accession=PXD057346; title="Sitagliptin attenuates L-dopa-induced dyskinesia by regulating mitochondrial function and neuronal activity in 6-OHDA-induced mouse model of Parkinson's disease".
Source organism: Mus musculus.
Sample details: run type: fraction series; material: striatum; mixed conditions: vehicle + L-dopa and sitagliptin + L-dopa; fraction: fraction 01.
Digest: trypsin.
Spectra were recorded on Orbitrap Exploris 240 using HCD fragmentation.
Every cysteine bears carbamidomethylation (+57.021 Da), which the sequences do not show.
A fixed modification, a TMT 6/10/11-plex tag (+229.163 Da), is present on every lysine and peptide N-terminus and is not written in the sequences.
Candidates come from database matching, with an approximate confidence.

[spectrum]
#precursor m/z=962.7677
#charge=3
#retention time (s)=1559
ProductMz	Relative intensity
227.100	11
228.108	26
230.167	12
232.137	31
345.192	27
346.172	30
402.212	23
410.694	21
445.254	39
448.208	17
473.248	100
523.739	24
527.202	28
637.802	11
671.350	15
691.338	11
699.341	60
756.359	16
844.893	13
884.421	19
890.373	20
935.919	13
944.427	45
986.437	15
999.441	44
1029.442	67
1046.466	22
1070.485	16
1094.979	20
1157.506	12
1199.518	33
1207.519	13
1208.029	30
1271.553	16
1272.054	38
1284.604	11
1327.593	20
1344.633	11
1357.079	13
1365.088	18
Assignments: 232.137 is y2 +GR, 448.208 is y4 +SE, 691.338 is y6 +SR, 346.172 is y6^2, 410.694 is y7^2 +E, 1046.466 is y9 +PE, 523.739 is y9^2, 1344.633 is y12 +AVQ, 944.427 is y17^2, 1207.519 is y22^2, 1271.553 is y24^2 +GA, 345.192 is b1 +D, 402.212 is b2 +G, 473.248 is b3 +A, 699.341 is b5 +PE, 756.359 is b6 +G, 884.421 is b7 +Q, 999.441 is b8 +D, 1070.485 is b9 +A, 1199.518 is b10 +E, 1029.442 is y9-NH3, 1157.506 is y10-NH3, 1327.593 is y12-NH3, 935.919 is y17-NH3^2, 445.254 is a3, 671.350 is a5, 227.100 is PE internal, 527.202 is PEGQD internal, 230.167 is cleaved tag, 1208.029 is y22^2 13C, 1272.054 is y24^2 13C
Candidates:
#1 DGAPEGQDAENTQAVQPEESRSEGR [secure]
Modified residues: only the fixed ones | Formula: C112[13C]4H185N36[15N]O49 | Error: -14.3 ppm | Bond coverage: 15 of 24 | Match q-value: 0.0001 | From protein: ATP-binding cassette sub-family C member 4 (Abcc4, E9Q236) | Precursor neutral mass: 2885.281 Da